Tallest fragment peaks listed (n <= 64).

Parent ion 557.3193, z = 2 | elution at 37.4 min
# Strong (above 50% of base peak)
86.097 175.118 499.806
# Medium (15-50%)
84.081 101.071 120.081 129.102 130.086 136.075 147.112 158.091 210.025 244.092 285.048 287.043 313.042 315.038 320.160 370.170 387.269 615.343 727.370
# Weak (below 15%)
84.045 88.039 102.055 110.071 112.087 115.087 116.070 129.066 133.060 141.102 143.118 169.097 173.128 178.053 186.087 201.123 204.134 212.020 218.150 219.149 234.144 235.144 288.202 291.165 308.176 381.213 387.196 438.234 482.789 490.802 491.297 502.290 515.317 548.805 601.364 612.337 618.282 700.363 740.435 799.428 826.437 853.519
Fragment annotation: 175.118 is y1 | 288.202 is y2 | 387.269 is y3 | 601.364 is y5 | 499.806 is y8²⁺ | 244.092 is b2 | 727.370 is b6 | 826.437 is b7 | 158.091 is y1-NH3 | 740.435 is y6-NH3 | 853.519 is y7-NH3 | 490.802 is y8-H2O²⁺ | 491.297 is y8-NH3²⁺ | 88.039 is a1 | 548.805 is precursor-NH3²⁺ | 84.045 is immonium Q-NH3 | 86.097 is immonium L/I | 101.071 is immonium Q | 112.087 is immonium R-NH3
Likeliest peptide: DQLRVDVIR - confident, 99%
Modifications: none | Elemental formula: C47H84N16O15 | Monoisotopic mass: 1112.6302 Da | Bonds covered: 6 of 8 | Protein: GatB/YqeY domain-containing protein (NITMOv2_1125, A0A0K2G9A9) | Residues: 19-27 | Organism: Nitrospira moscoviensis | Precursor neutral mass: 1112.624 Da | Residues whose order the peaks leave open: L3-R4, V5-D6

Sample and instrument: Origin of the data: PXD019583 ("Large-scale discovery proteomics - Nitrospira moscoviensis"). Organism of origin: Nitrospira moscoviensis. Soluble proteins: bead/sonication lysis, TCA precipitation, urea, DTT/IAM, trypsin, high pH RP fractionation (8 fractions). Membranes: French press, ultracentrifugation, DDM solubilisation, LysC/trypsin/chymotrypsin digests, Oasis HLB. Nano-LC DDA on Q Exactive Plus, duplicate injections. The sample: run type: fraction series; strain: M-1; genome: NZ_CP011801.1; material: cells; medium: NOB mineral salts medium with nitrite; setting: membrane bioreactor, steady state; extract: soluble protein fraction, high pH reversed-phase fractionated; fraction: high pH fraction 3. Proteolysis: trypsin.